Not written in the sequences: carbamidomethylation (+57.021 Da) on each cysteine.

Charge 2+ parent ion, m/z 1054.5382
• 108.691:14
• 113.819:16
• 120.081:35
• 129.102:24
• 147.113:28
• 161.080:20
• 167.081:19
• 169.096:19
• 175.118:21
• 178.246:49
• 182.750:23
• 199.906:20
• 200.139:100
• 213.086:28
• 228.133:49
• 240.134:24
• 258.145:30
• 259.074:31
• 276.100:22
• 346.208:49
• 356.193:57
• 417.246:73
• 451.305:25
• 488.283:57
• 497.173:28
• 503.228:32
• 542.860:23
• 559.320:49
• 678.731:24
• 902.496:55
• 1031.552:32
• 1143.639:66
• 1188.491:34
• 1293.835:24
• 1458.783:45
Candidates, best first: {"NIQM(ox)FSDILQTEIAAAAQK": "99%"}
Modifications: oxidation on M4
Chemical formula: C91H150N24O31S
Calculated monoisotopic mass: 2107.0620 Da
Error: -0.1 ppm
Backbone bonds with an ion: 11 of 18
Neutral mass: 2107.062 Da
Order not fixed by the main ion series: N1-I2, S6-I8, L9-Q10, T11-I13, A17-Q18
What each peak is: 147.113 is y1, 346.208 is y3, 417.246 is y4, 488.283 is y5, 559.320 is y6, 902.496 is y9, 1143.639 is y11, 1458.783 is y14, 228.133 is b2, 356.193 is b3, 503.228 is b4, 129.102 is y1-H2O, 258.145 is y2-NH3, 200.139 is a2, 276.100 is int(QM(ox)), 497.173 is int(M(ox)FSD), 120.081 is Imm-F

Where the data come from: Organism: Prevotella intermedia ATCC 25611 = DSM 20706. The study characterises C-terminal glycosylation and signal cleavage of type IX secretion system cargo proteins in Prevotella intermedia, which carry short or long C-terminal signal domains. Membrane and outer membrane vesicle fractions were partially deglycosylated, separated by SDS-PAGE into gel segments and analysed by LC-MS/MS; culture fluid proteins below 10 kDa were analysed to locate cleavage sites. Digestion of the proteins employed trypsin. Mass spectrometer used: Orbitrap Fusion Lumos.